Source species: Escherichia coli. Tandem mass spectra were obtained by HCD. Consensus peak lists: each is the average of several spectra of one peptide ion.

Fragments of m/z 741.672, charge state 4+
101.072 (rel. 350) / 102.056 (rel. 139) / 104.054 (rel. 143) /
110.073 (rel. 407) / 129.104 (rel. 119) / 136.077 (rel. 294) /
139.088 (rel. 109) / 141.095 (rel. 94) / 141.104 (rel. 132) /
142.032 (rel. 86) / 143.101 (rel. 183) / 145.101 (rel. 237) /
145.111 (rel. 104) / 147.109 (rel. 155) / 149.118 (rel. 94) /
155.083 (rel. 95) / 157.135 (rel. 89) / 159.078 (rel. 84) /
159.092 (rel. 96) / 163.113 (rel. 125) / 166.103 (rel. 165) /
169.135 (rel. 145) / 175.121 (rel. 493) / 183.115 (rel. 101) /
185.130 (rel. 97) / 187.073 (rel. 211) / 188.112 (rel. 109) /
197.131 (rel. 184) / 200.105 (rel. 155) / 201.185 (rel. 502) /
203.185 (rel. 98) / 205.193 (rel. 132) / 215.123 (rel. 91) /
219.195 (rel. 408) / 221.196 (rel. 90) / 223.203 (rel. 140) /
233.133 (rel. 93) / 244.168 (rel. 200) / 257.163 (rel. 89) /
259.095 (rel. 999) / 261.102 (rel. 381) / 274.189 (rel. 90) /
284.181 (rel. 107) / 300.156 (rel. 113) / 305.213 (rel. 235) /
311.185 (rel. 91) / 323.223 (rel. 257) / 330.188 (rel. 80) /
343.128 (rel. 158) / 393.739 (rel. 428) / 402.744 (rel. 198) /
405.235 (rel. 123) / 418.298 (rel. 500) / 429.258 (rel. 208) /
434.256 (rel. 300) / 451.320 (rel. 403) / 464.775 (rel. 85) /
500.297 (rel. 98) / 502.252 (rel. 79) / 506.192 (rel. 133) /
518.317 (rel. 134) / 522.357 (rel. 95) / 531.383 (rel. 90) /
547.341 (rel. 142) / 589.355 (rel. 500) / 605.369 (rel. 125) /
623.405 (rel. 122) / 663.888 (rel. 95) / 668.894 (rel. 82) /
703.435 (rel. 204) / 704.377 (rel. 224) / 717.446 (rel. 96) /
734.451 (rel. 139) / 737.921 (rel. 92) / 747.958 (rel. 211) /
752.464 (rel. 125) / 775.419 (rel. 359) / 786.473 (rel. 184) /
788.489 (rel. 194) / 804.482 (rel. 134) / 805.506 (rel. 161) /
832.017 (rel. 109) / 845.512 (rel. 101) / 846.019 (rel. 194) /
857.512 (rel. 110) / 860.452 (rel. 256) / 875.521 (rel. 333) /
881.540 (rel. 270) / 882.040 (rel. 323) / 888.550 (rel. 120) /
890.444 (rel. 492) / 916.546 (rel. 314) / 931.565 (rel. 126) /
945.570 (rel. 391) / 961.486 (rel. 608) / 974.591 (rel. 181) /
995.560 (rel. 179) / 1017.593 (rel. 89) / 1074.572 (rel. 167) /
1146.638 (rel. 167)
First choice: (+304.21)-LGEVTAVPGRPIPVAQLADADALMVR
P(correct): 98%
Modified residues: an iTRAQ 8-plex tag on the N-terminus
Theoretical neutral mass: 2962.6581 Da
Protein match: Erythronate-4-phosphate dehydrogenase (pdxB, P05459)
Protein's organism: Escherichia coli
Order not shown by the fragments: G2-V4, P8-I12, P13-V14
Identified fragments:
- 101.072: imm Q
- 102.056: imm E
- 104.054: imm M
- 175.121: y1
- 257.163: y2-NH3
- 274.189: y2
- 300.156: internal LAD
- 305.213: intact tag
- 311.185: internal PGR
- 405.235: y3
- 418.298: b1
- 518.317: y4
- 589.355: y5
- 703.435: b4
- 704.377: y6
- 747.958: b12^2
- 775.419: y7
- 786.473: b5-H2O
- 804.482: b5
- 846.019: b14^2
- 857.512: b6-H2O
- 875.521: b6
- 881.540: b15^2
- 882.040: b15^2 isotope
- 890.444: y8
- 945.570: b16^2
- 961.486: y9
- 974.591: b7
- 995.560: y19^2
- 1074.572: y10